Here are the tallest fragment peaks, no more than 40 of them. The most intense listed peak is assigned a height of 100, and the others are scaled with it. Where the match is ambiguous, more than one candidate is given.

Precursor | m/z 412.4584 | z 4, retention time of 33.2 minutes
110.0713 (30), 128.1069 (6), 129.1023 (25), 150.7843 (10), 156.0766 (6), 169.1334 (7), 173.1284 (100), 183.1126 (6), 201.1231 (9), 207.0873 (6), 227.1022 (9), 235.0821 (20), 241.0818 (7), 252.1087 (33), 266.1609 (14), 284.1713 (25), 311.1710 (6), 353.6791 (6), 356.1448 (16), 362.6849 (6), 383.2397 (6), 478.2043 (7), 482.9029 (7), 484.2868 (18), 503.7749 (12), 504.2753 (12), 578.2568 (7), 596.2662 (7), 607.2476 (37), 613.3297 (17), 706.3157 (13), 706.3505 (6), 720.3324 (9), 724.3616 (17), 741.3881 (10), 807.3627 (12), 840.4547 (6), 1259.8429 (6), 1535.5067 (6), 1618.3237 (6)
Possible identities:
* SINHPEEVQETVHK (confidence 0.99)
Modifications: none | Molecular formula: C70H111N21O25 | Calculated mass: 1645.8060 Da | Precursor error: -0.9 ppm | Intensity explained: 66% | Bond coverage: 7 of 13 | Organism: Chlamydomonas reinhardtii | Measured neutral mass: 1645.804 Da | Order not fixed by the main ion series: S1-I2, N3-E7, H13-K14
Peak assignments:
110.0713 30 immonium H
128.1069 6 n/a
129.1023 25 y1-H2O
150.7843 10 n/a
156.0766 6 n/a
169.1334 7 n/a
173.1284 100 a2
183.1126 6 b2-H2O
201.1231 9 b2
207.0873 6 n/a
227.1022 9 internal PE
235.0821 20 n/a
241.0818 7 n/a
252.1087 33 internal NH
266.1609 14 y2-H2O
284.1713 25 y2
311.1710 6 n/a
353.6791 6 n/a
356.1448 16 internal PEE
362.6849 6 y6-NH3^2+
383.2397 6 y3
478.2043 7 internal NHPE
482.9029 7 y12^3+
484.2868 18 y4
503.7749 12 n/a
504.2753 12 n/a
578.2568 7 n/a
596.2662 7 n/a
607.2476 37 n/a
613.3297 17 y5
706.3157 13 n/a
706.3505 6 n/a
720.3324 9 n/a
724.3616 17 y6-NH3
741.3881 10 y6
807.3627 12 b7
840.4547 6 y7
1259.8429 6 n/a
1535.5067 6 n/a
1618.3237 6 n/a

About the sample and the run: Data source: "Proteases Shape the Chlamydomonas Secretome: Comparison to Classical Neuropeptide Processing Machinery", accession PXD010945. Organism(s): Chlamydomonas reinhardtii. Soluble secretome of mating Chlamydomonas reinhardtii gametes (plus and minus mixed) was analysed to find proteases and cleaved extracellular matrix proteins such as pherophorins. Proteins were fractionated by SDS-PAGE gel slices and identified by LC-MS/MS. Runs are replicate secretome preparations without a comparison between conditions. Conditions of this sample: material: soluble secretome of mating gametes; extract: SDS-PAGE gel slice, tryptic digest. The sample was digested using trypsin. Spectra were acquired on Orbitrap Fusion.